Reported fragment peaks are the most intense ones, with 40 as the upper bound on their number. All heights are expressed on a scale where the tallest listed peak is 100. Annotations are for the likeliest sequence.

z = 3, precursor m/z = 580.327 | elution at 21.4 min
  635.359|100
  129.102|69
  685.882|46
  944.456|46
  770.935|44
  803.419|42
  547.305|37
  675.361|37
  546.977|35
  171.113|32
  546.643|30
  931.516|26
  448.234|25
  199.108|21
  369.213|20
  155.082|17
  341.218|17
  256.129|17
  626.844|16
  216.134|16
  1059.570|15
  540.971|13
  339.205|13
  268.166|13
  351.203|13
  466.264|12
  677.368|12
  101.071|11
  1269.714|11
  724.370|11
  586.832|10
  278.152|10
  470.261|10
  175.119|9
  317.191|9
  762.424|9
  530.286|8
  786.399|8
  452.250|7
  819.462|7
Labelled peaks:
* 175.119 = y1
* 317.191 = y3
* 448.234 = y4
* 547.305 = y5
* 675.361 = y6
* 803.419 = y7
* 931.516 = y8
* 466.264 = y8^2+
* 1059.570 = y9
* 530.286 = y9^2+
* 586.832 = y10^2+
* 1269.714 = y11
* 635.359 = y11^2+
* 685.882 = y12^2+
* 770.935 = y14^2+
* 819.462 = y15^2+
* 546.643 = y15^3+
* 199.108 = b2
* 256.129 = b3
* 369.213 = b4
* 470.261 = b5
* 786.399 = y7-NH3
* 626.844 = y11-NH3^2+
* 677.368 = y12-NH3^2+
* 762.424 = y14-NH3^2+
* 351.203 = b4-H2O
* 452.250 = b5-H2O
* 171.113 = a2
* 341.218 = a4
* 155.082 = int. PG
* 268.166 = int. PGL
* 339.205 = int. PLQ
* 101.071 = immonium Q
* 546.977 = y15^3+ 13C
Interpretation: TPGLTPLQKQQVMAAR
Confidence in the match: near certain
Modifications: none
Formula: C75H131N23O22S
Calculated mass: 1737.9560 Da
Explained intensity: 82%
Backbone bonds with an ion: 14 of 15
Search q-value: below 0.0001
Taxon: Akkermansia muciniphila
Precursor neutral mass: 1737.959 Da
Residues the ladder does not order: none

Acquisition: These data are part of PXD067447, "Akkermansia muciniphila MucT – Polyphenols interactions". Sample organism: Akkermansia muciniphila ATCC BAA-835. Sample details: strain: MucT (ATCC BAA-835); material: cells; medium: basal medium; treatment: vehicle control; time: 12 h. Proteolysis: trypsin. Measured on Orbitrap Exploris 480 (HCD).